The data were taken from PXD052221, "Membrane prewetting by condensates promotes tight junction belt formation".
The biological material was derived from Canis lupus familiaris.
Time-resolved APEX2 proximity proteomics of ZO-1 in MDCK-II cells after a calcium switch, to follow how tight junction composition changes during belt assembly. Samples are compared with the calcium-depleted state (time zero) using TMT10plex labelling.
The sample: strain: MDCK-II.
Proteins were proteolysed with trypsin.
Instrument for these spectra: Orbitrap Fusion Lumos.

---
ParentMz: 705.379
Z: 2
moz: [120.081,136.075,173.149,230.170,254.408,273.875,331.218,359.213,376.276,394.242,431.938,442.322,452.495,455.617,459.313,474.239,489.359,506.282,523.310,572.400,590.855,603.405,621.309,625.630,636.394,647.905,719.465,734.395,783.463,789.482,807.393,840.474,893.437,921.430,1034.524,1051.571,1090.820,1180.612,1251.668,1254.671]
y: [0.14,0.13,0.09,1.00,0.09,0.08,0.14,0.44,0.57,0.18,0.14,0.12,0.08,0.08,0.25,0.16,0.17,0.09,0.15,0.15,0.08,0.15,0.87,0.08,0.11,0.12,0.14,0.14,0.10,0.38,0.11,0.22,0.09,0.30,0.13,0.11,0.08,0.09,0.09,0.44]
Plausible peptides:
#1 (tmt)-EDFADNIK(tmt), probability 0.90
Mods: a TMT 6/10/11-plex tag on the N-terminus and a TMT 6/10/11-plex tag on K8 | Monoisotopic mass: 1408.7604 Da | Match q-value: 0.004 | Precursor neutral mass: 1408.743 Da | Cleavage: one end was not made by the enzyme | Stretches of unproven order: A4-D5
Peak identities:
y(1): 376.276
y(2): 489.359
y(3): 603.405
y(5): 789.482
y(7): 1051.571
b(1): 359.213
b(2): 474.239
b(3): 621.309
b(6): 921.430
y(7)-NH3: 1034.524
a(1): 331.218
Imm-F: 120.081
tag ion: 230.170